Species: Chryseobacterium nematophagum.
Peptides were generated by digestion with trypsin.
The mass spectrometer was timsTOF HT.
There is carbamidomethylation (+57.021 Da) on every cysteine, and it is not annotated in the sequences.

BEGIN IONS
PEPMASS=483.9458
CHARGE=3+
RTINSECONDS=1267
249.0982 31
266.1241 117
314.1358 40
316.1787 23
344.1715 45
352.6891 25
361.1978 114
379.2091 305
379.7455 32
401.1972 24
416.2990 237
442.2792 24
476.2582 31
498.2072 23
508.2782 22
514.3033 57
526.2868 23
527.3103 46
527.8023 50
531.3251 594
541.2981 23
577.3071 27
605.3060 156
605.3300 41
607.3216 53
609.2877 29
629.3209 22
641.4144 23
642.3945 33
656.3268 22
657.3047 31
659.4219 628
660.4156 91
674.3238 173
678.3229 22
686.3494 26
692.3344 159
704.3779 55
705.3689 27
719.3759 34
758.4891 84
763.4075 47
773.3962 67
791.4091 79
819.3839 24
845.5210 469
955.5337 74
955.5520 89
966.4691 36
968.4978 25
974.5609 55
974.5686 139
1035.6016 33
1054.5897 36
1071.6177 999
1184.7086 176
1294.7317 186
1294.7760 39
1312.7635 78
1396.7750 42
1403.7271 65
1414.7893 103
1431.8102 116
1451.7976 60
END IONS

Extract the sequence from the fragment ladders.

Precursor neutral mass is 1448.816 Da (m/z 483.9458, charge state 3+).

y ions read from the C-terminal end; the starting point is water plus a proton (19.018):
y? 416.2990: +397.2812 = a gap, not read here
y? 531.3251: +115.0261 = D
y? 659.4219: +128.0968 = K
y? 758.4891: +99.0672 = V
y? 845.5210: +87.0319 = S
y? 974.5609: +129.0399 = perhaps E
y? 1071.6177: +97.0568 = P
y? 1184.7086: +113.0909 = L/I
y? 1312.7635: +128.0549 = Q
From the end of the y ladder to the whole peptide (MH+): 137.06 = H

b ions read from the N-terminal end; the starting point is a proton (1.007):
b2 266.1241: +265.1168 = a gap that could be H + Q
b3 379.2091: +113.0850 = L/I
b4 476.2582: +97.0491 = P
b5 605.3060: +129.0478 = perhaps E
b6 692.3344: +87.0284 = S
b7 791.4091: +99.0747 = V

Putting the steps together: HQLP(129.0478 Da)SVKD(397.2812 Da). This is not a full sequence. L stands for leucine or isoleucine, which have the same mass.

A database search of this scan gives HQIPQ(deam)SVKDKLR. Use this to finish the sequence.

Q(deam) weighs 129.043, for the gap of 129.0478.
KLR weighs 397.280, for the gap of 397.2812.
The whole peptide comes to 1448.810 Da, against 1448.816 measured.

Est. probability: 0.99
Peak assignments: 249.10 b2-NH3, 266.12 b2, 314.14 int PQ(deam)S, 361.20 b3-H2O, 379.21 b3, 379.75 y6^2+, 416.30 y3, 476.26 b4, 514.30 y4-NH3, 527.31 y9-H2O^2+, 527.80 y9-NH3^2+, 531.33 y4, 541.30 int PQ(deam)SVK, 577.31 a5, 605.31 b5, 641.41 y5-H2O, 642.39 y5-NH3, 656.33 int PQ(deam)SVKD, 659.42 y5, 674.32 b6-H2O, 692.33 b6, 758.49 y6, 763.41 a7, 773.40 b7-H2O, 791.41 b7, 845.52 y7, 974.56 y8, 1054.59 y9-NH3, 1071.62 y9, 1184.71 y10, 1294.73 y11-H2O, 1312.76 y11